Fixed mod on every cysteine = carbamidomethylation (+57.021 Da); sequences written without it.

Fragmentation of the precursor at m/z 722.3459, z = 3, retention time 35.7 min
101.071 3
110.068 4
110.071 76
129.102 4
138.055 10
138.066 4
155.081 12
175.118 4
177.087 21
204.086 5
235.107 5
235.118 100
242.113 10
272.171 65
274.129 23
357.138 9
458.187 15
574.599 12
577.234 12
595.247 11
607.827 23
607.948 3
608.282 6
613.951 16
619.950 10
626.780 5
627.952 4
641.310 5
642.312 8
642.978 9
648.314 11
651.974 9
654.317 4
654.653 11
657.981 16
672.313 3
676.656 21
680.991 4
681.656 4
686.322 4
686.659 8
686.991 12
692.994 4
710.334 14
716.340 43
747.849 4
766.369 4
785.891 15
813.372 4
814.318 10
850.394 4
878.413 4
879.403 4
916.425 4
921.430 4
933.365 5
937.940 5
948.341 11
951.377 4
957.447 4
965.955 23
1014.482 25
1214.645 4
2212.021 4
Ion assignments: y2 (177.087); y13 (1214.645); y13 2+ (607.827); y17 2+ (785.891); y21 2+ (965.955); y22 2+ (1014.482); y22 3+ (676.656); b2 (235.118); b6 (595.247); b10 (951.377); y21-NH3 2+ (957.447); b3-H2O (274.129); b6-H2O (577.234); b10-H2O (933.365); b14-H2O 2+ (686.322); b18-H2O 2+ (850.394); precursor-H2O 3+ (716.340); int(PG) (155.081); int(PGS) (242.113); int(PGSD) (357.138); int(PGSSE) (458.187); Imm-H (110.071)
Plausible peptides:
1) HPGSSEPGSDGPRKPGSSGTLSA: 0.60

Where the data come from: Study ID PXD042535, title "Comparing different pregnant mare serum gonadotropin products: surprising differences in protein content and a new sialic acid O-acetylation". Organism: Equus caballus. Conditions of this sample: material: pregnant mare serum gonadotropin product; product: company D. Proteins were cut into peptides with trypsin. The instrument was Q Exactive.